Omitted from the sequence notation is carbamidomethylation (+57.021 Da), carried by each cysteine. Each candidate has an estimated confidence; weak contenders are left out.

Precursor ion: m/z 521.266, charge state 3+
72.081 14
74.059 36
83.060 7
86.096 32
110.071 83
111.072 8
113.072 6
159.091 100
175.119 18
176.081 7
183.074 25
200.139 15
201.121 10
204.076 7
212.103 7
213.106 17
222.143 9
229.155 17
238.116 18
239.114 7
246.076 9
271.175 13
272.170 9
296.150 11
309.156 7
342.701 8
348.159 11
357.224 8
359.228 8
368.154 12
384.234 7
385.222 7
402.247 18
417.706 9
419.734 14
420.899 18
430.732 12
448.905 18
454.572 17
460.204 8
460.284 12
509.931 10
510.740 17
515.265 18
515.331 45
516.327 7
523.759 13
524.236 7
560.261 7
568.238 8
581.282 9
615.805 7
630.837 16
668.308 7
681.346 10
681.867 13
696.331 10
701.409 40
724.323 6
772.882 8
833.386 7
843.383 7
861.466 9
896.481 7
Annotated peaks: 175.119 [y1 +R] | 402.247 [y3 +NL] | 515.331 [y4 +L] | 701.409 [y5 +W] | 419.734 [y6(2+) +H] | 630.837 [y10(2+)] | 681.346 [y11(2+) +T] | 454.572 [y11(3+)] | 568.238 [b5] | 724.323 [b7 +VG] | 524.236 [b9(2+) +HW] | 271.175 [y2-NH3] | 384.234 [y3-H2O] | 385.222 [y3-NH3] | 342.701 [y5-NH3(2+)] | 183.074 [b2-H2O] | 843.383 [b8-H2O] | 696.331 [a7] | 515.265 [precursor-H2O(3+)] | 239.114 [internal TH] | 368.154 [internal THE] | 72.081 [V immonium] | 74.059 [T immonium] | 86.096 [L/I immonium] | 110.071 [H immonium] | 159.091 [W immonium]
Suggested sequence: [Formyl]-TATHEVGHWLNLR, uncertain or T[Formyl]ATHEVGHWLNLR, outside chance or TAT[Formyl]HEVGHWLNLR, outside chance
Observed mass: 1560.776 Da

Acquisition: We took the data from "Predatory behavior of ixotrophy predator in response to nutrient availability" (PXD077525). The biological source of the sample is Saprospira sp. CCB-QB6. Experimental condition: strain: CCB-QB6; material: culture supernatant (secreted proteins); medium: low-nutrient; time: 9 h. Peptides were produced with trypsin as the protease. Acquisition: CID on 6550 iFunnel Q-TOF LC/MS.